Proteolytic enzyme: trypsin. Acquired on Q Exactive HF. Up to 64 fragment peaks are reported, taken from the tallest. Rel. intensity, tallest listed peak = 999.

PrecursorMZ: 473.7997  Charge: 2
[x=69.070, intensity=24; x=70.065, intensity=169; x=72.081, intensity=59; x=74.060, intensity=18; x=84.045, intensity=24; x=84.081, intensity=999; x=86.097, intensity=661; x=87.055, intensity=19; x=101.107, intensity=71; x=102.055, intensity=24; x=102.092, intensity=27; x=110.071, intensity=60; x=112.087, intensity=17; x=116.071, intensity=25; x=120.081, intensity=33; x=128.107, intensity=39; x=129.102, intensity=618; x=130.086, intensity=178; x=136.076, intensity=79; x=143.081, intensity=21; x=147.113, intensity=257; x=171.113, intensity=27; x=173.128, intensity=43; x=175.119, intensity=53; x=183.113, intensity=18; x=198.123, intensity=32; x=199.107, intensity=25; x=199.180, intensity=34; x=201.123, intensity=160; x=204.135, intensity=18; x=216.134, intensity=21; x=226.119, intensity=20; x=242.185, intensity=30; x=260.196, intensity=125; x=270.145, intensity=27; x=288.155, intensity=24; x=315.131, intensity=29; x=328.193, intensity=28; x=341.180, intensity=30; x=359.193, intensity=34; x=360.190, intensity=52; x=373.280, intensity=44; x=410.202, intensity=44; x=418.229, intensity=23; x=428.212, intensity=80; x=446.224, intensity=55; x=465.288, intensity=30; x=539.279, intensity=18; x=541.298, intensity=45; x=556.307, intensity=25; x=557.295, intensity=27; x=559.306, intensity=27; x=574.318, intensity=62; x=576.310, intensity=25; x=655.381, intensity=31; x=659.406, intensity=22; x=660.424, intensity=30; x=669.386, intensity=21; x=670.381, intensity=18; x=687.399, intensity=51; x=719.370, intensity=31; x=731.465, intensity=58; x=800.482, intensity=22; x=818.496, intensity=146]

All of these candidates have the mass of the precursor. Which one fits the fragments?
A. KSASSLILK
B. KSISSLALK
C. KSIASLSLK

Answer: A

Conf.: 99%
Interpreted peaks:
immonium K-NH3 84.081
immonium L/I 86.097
a1 101.107
y1-H2O 129.102
y1-NH3 130.086
y1 147.113
b2-H2O 198.123
b2-NH3 199.107
b2 216.134
y2-H2O 242.185
y2 260.196
b3-NH3 270.145
internal SSL 288.155
internal ASSL 359.193
y3 373.280
precursor-NH3²⁺ 465.288
b6-H2O 556.307
b6-NH3 557.295
b6 574.318
a7 659.406
y6 660.424
b7-H2O 669.386
b7-NH3 670.381
b7 687.399
y7 731.465
b8 800.482
y8 818.496